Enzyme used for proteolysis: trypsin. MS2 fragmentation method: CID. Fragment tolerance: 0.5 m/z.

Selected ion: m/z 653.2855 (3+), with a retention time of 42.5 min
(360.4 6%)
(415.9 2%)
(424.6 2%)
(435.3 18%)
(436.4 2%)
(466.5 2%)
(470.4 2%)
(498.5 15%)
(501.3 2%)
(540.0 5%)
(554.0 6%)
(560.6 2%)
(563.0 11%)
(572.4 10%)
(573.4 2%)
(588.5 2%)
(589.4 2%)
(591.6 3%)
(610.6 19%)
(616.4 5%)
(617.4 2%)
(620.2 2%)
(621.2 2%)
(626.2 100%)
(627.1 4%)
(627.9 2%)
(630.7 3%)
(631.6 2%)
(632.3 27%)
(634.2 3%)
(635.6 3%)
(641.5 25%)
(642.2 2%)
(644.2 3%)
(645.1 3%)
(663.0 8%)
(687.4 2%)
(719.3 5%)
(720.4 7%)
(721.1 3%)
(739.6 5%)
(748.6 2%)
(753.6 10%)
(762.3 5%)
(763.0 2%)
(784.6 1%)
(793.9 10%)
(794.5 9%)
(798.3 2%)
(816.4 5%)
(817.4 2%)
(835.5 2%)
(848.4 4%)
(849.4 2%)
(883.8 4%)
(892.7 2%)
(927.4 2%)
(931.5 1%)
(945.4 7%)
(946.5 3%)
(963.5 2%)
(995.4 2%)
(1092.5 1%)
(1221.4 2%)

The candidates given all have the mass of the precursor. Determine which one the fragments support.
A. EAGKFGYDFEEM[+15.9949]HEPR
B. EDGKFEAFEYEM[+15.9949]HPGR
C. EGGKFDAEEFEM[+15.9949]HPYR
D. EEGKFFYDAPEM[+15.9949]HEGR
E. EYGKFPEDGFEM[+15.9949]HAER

C, peptide EGGKFDAEEFEM[+15.9949]HPYR.

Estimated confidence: 99%
Peaks accounted for:
435.3,y3 +PYR
572.4,y4 +H
719.3,y5 +M[+15.9949]
360.4,y5++
848.4,y6 +E
995.4,y7 +F
498.5,y7++
563.0,y8++ +E
663.0,y10++ +AE
720.4,y11++ +D
793.9,y12++ +F
610.6,y15+++ +GGK
634.2,b6
620.2,b11++
762.3,b13++ +M[+15.9949]H
892.7,b15++ +PY
501.3,b5-H2O
816.4,b8-H2O
945.4,b9-H2O
753.6,b13-H2O++
436.4,y3 13C
573.4,y4 13C
817.4,b8-H2O 13C
849.4,y6 13C